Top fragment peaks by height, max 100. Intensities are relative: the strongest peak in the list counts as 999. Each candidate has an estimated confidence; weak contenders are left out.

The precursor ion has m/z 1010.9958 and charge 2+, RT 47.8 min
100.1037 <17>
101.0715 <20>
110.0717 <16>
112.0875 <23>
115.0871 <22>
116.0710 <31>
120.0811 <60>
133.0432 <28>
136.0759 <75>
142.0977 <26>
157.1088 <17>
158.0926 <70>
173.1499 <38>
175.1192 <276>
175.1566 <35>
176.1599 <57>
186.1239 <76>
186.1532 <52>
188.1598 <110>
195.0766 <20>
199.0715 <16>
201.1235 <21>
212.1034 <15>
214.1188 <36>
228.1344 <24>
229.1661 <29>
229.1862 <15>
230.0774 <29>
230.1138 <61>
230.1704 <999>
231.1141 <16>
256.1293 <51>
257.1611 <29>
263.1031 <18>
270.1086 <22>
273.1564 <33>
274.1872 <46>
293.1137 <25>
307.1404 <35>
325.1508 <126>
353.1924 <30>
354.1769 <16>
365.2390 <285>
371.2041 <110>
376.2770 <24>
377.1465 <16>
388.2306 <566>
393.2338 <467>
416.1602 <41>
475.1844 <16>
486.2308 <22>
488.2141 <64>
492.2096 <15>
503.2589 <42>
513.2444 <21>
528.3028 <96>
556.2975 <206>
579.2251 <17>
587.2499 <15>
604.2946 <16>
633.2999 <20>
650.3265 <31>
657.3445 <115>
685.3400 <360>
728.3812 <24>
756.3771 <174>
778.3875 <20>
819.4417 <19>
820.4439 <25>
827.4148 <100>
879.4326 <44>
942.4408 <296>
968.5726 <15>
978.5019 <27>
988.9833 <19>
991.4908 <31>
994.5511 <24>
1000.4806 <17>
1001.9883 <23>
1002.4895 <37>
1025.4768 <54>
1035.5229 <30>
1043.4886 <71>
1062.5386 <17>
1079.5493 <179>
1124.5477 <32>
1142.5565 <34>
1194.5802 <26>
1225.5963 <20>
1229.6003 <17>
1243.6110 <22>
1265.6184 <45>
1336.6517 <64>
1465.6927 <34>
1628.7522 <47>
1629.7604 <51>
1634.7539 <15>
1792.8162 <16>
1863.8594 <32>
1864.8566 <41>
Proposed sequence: (+229.16)-YYEAADTVTQFDNVR
Confidence in the match: firm
Not ruled out: none
Modified residues: a TMT 6/10/11-plex tag on the N-terminus
Bond coverage: 14 of 14
Protein's organism: Mus musculus
Observed mass: 2019.977 Da
Peak identities:
175.1192  y1+
274.1872  y2+
388.2306  y3+
503.2589  y4+
650.3265  y5+
778.3875  y6+
879.4326  y7+
978.5019  y8+
1079.5493  y9+
1194.5802  y10+
1265.6184  y11+
1336.6517  y12+
1465.6927  y13+
1628.7522  y14+
393.2338  b1+
556.2975  b2+
685.3400  b3+
756.3771  b4+
827.4148  b5+
942.4408  b6+
1043.4886  b7+
1142.5565  b8+
1243.6110  b9+
157.1088  y1-H2O+
158.0926  y1-NH3+
257.1611  y2-NH3+
371.2041  y3-NH3+
486.2308  y4-NH3+
1025.4768  b7-H2O+
1124.5477  b8-H2O+
1225.5963  b9-H2O+
365.2390  a1+
528.3028  a2+
657.3445  a3+
728.3812  a4+
1001.9883  prec-H2O++
1002.4895  prec-NH3++
186.1239  int(NV-CO)
201.1235  int(TV)
212.1034  int(TQ-H2O)
214.1188  int(NV)
230.0774  int(DN)
230.1138  int(TQ)
263.1031  int(FD)
293.1137  int(YE)
377.1465  int(FDN)
492.2096  int(TQFD)
101.0715  immonium Q
112.0875  immonium R-NH3
120.0811  immonium F
136.0759  immonium Y
230.1704  tag ion
1629.7604  y14+ isotope

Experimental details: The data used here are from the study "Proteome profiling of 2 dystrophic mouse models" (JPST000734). The sample derives from Mus musculus. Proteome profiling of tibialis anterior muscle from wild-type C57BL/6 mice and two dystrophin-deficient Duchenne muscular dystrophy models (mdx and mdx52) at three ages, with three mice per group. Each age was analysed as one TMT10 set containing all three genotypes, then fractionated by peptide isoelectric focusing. The sample: strain: C57BL/6 background; material: tibialis anterior muscle; health: mixed: healthy and Duchenne muscular dystrophy models; multiplexed genotypes: wild type, mdx, mdx52 (3 mice each); fraction: IEF fraction 17. The proteins had been digested by trypsin. Fragment spectra were generated by HCD and measured on Q Exactive.